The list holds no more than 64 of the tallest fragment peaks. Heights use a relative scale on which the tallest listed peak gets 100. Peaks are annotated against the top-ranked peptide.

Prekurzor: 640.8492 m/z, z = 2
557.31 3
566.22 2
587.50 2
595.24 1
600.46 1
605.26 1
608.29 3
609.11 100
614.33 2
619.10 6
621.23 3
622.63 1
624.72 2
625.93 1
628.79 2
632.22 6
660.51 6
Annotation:
660.51: y_4
621.23: b_3
Best hit: (+229.16)-M(+15.99)EDGNIK(+229.16)
Estimated confidence: 60%
Measured neutral mass: 1279.684 Da

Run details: The specimen is from Homo sapiens. The sample: run type: fraction series; material: hiPSC-derived pancreatic endocrine cells and adult pancreatic islets (mixed in TMT pool); extract: basic pH reversed-phase peptide fraction. Digestion enzyme: trypsin. Acquired on Orbitrap Fusion with CID. Fragment tolerance: 0.5 m/z.